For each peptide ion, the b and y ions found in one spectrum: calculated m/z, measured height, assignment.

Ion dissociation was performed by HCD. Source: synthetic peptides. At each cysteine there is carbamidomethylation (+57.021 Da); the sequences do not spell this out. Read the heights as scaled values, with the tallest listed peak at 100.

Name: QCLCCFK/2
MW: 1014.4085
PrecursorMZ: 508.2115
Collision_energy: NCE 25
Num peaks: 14
147.113 15 y(1)
289.096 11 b(2)
294.181 15 y(2)
307.625 1 y(4)++
364.167 14 y(5)++
402.181 9 b(3)
444.182 7 y(6)++
454.212 45 y(3)
562.211 2 b(4)
614.242 100 y(4)
722.242 1 b(5)
727.327 63 y(5)
869.310 1 b(6)
887.357 9 y(6)

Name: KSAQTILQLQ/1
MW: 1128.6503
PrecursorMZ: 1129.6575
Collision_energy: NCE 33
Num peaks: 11
147.076 9 y(1)
216.134 4 b(2)
260.160 14 y(2)
287.171 7 b(3)
415.230 24 b(4)
516.278 36 b(5)
629.362 100 b(6)
715.435 3 y(6)
742.446 92 b(7)
870.504 75 b(8)
983.588 57 b(9)

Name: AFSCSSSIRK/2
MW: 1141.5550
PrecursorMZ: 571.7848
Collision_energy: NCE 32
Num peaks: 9
147.113 100 y(1)
219.113 28 b(2)
419.216 16 y(7)++
462.732 44 y(8)++
536.266 35 y(9)++
590.362 35 y(5)
677.394 36 y(6)
837.425 21 y(7)
924.457 73 y(8)

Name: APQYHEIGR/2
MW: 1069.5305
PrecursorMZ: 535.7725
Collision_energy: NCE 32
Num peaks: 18
169.097 11 b(2)
175.119 6 y(1)
232.140 8 y(2)
297.156 6 b(3)
306.167 7 y(5)++
345.224 12 y(3)
387.698 6 y(6)++
451.728 7 y(7)++
460.219 4 b(4)
474.267 21 y(4)
500.254 100 y(8)++
597.278 2 b(5)
611.326 40 y(5)
726.321 2 b(6)
774.389 53 y(6)
839.405 1 b(7)
902.448 31 y(7)
999.501 3 y(8)

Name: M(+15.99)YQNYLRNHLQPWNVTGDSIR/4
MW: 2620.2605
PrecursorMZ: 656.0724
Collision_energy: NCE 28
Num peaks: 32
175.119 4 y(1)
288.203 2 y(2)
311.106 2 b(2)
324.669 11 y(6)++
374.203 2 y(7)++
375.235 14 y(3)
439.165 2 b(3)
490.262 12 y(4)
493.232 9 b(7)++
493.238 9 b(11)+++
547.283 69 y(5)
572.791 7 y(10)++
587.616 6 b(13)+++
598.312 1 y(15)+++
618.783 6 b(9)++
625.630 17 b(14)+++
648.331 100 y(6)
658.653 6 b(15)+++
675.325 7 b(10)++
690.361 1 y(17)+++
692.335 6 b(16)+++
739.354 55 b(11)++
747.400 18 y(7)
787.880 2 b(12)++
816.390 1 b(20)+++
861.442 17 y(8)
880.920 10 b(13)++
937.941 46 b(14)++
987.476 11 b(15)++
1144.575 3 y(10)
1349.642 2 b(10)
1477.700 4 b(11)

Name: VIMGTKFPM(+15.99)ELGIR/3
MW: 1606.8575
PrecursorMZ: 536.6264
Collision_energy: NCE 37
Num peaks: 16
175.119 25 y(1)
213.160 44 b(2)
294.179 4 y(5)++
345.224 14 y(3)
416.223 39 y(7)++
458.309 20 y(4)
489.758 7 y(8)++
553.805 9 y(9)++
587.351 14 y(5)
604.329 2 y(10)++
632.840 8 y(11)++
698.360 15 y(12)++
734.387 6 y(6)
831.439 100 y(7)
978.508 39 y(8)
1106.603 4 y(9)

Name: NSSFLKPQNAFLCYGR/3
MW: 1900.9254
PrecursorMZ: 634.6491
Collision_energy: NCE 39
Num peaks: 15
175.119 32 y(1)
202.082 34 b(2)
232.140 11 y(2)
289.114 6 b(3)
395.204 21 y(3)
555.234 55 y(4)
613.293 6 y(10)++
668.318 68 y(5)
677.340 5 y(11)++
815.387 55 y(6)
886.424 22 y(7)
1000.467 30 y(8)
1128.526 12 y(9)
1225.578 100 y(10)
1353.673 4 y(11)